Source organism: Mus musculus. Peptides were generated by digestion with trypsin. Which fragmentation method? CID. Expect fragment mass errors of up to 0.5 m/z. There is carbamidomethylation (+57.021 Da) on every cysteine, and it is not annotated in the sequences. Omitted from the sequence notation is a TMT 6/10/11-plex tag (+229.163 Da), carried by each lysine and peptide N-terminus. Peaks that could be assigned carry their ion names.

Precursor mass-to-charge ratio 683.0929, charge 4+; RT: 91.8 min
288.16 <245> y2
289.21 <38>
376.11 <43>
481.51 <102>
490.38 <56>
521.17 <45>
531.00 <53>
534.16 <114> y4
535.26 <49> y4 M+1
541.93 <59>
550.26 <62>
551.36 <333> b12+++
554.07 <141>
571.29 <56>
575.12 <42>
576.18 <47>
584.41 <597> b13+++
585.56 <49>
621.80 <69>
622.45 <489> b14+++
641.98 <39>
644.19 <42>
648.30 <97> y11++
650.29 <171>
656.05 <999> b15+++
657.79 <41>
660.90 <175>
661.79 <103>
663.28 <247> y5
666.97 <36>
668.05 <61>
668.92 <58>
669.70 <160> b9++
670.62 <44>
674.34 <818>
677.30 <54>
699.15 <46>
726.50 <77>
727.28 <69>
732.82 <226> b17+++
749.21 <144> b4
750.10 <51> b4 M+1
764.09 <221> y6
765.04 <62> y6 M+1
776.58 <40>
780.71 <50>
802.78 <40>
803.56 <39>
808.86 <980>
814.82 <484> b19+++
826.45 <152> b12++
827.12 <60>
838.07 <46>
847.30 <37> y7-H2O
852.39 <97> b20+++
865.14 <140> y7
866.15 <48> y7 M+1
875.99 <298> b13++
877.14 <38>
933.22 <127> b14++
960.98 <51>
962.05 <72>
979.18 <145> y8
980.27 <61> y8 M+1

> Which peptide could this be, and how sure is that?
AFWDVHRPVPGCVNTTEMDIR
Confidence in the match: 0.99
Not ruled out: nothing close

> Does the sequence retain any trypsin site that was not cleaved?
Count: 0.